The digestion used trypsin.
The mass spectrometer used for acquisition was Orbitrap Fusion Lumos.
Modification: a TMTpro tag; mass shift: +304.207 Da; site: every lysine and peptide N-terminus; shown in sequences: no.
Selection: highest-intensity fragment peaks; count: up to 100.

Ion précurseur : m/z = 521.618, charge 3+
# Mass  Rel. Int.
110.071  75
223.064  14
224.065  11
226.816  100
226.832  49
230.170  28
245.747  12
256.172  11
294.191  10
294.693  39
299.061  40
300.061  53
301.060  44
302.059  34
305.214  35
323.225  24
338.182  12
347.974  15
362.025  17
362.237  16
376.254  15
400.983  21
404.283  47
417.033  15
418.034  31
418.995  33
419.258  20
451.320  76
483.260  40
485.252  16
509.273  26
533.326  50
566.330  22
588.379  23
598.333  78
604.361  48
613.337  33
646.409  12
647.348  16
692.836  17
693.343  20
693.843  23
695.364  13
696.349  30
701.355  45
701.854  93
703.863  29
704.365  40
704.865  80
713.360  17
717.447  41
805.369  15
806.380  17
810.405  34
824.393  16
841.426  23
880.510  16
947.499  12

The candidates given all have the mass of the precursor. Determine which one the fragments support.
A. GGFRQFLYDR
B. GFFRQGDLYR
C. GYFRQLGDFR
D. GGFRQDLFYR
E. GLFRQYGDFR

D; GGFRQDLFYR. b and y ions matched to peaks: 5 for A, 3 for B, 1 for C, 10 for D and 1 for E.

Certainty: 0.99
Labelled peaks: 305.214 -> intact tag | 338.182 -> y(2) | 362.237 -> b(1) | 419.258 -> b(2) | 483.260 -> b(6) 2+ | 485.252 -> y(3) | 566.330 -> b(3) | 598.333 -> y(4) | 613.337 -> b(8) 2+ | 695.364 -> y(5)-H2O | 713.360 -> y(5) | 824.393 -> y(6)-NH3 | 841.426 -> y(6) | 947.499 -> b(6)-H2O